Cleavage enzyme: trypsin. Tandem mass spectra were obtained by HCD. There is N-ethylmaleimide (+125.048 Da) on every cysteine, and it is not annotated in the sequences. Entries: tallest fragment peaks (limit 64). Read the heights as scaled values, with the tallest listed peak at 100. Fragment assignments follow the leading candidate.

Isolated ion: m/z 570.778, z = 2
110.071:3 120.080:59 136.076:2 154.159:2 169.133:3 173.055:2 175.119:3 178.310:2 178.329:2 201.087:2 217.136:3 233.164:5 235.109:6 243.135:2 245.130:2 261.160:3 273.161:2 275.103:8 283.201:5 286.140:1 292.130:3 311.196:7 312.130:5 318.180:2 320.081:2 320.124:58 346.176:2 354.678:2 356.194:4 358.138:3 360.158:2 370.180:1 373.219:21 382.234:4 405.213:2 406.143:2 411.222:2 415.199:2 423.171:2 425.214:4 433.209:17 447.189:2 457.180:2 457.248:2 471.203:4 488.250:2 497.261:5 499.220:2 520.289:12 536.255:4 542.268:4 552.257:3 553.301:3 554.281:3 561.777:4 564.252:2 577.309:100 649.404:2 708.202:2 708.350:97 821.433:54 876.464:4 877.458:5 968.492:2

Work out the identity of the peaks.
mz,ion
175.12,y1
373.22,y3
520.29,y4
577.31,y5
708.35,y6
354.68,y6++
821.43,y7
411.22,y7++
968.49,y8
173.06,b2
320.12,b3
433.21,b4
564.25,b5
356.19,y3-NH3
415.20,b4-H2O
292.13,a3
405.21,a4
536.26,a5
561.78,parent-H2O++
217.14,int. LM-CO
233.16,int. FL-CO
245.13,int. LM
261.16,int. FL
318.18,int. GFL
346.18,int. FPT
120.08,immonium F

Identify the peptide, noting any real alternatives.
DGFLMGFPTR, 99%

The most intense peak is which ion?
Peak at m/z 577.309, assigned y5: the last 5 residues (GFPTR), charge 1+.

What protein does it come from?
GDP/GTP exchange factor Sec2p (Rt10032_c09g3883, A0A511KJ09, Rhodotorula toruloides), residues 916 to 925 (shared; other genes: 3).